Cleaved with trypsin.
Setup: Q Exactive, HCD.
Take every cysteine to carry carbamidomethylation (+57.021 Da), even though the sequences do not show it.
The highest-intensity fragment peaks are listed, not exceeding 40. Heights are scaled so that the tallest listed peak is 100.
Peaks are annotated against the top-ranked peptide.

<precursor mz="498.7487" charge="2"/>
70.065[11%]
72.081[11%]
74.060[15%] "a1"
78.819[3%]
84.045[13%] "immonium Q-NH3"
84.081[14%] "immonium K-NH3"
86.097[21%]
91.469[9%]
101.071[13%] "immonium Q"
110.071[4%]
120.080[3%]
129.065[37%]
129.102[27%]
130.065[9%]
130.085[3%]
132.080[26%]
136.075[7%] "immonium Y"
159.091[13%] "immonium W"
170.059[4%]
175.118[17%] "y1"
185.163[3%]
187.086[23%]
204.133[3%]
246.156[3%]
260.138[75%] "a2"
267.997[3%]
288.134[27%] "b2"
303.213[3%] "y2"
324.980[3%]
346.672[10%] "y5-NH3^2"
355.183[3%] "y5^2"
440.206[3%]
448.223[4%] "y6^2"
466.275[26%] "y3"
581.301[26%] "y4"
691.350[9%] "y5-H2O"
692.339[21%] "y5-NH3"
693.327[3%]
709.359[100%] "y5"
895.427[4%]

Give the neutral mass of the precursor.
Evaluating 2 × (m/z − 1.00728) gives 995.483 Da.

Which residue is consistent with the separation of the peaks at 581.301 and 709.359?
The step is 128.058; glutamine (Q) has residue mass 128.059 and matches it.

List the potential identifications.
  TWQDYKR [0.99]

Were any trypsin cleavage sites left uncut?
1 skipped, after K6.